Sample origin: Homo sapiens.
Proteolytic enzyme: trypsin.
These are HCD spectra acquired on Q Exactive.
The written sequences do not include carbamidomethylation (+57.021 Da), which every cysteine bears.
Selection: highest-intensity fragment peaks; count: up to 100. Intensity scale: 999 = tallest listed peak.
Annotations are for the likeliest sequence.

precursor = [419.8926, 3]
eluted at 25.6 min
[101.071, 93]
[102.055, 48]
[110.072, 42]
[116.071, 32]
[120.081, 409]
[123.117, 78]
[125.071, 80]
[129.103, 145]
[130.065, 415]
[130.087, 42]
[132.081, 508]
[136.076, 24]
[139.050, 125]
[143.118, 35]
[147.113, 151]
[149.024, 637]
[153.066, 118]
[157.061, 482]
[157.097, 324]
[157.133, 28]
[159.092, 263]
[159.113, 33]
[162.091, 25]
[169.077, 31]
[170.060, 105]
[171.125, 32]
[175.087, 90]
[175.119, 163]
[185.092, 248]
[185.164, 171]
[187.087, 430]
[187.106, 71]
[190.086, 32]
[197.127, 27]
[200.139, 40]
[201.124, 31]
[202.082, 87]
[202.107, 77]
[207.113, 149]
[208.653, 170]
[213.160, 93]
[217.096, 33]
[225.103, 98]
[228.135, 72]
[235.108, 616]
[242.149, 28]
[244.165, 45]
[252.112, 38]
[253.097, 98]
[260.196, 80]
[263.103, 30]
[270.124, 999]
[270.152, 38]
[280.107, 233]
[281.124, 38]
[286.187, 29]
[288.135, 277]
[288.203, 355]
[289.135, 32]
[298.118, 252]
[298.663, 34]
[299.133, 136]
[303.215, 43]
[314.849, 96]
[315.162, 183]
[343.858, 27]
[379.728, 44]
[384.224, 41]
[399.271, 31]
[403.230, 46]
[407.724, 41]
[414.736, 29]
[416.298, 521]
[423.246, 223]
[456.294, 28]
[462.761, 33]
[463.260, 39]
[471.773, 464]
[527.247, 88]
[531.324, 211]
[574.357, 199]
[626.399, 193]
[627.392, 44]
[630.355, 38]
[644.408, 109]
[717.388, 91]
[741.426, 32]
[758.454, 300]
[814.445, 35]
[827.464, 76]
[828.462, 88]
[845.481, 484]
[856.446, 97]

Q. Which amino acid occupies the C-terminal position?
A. That is lysine (K).

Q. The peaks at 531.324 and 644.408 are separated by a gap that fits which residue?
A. Gap 113.084: leucine or isoleucine (L/I), residue mass 113.084.

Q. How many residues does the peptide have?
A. It contains 10 residues.

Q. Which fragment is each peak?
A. a_1 = 102.055 | y_1-H2O = 129.103 | y_1-NH3 = 130.087 | y_1 = 147.113 | immonium W = 159.092 | y_3-NH3++ = 200.139 | y_3++ = 208.653 | int PSN-H2O = 281.124 | y_2-NH3 = 286.187 | a_2 = 288.135 | b_2-H2O = 298.118 | int PSN = 299.133 | y_2 = 303.215 | y_8+++ = 314.849 | y_6++ = 379.728 | y_3-NH3 = 399.271 | y_7-NH3++ = 414.736 | y_3 = 416.298 | y_7++ = 423.246 | y_8-H2O++ = 462.761 | y_8-NH3++ = 463.260 | y_8++ = 471.773 | int PSNLD = 527.247 | y_4 = 531.324 | y_5-H2O = 626.399 | y_5-NH3 = 627.392 | y_5 = 644.408 | y_6-NH3 = 741.426 | y_6 = 758.454 | y_7-H2O = 827.464 | y_7-NH3 = 828.462 | y_7 = 845.481

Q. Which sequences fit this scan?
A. EWPSNLDLRK, confident, 99%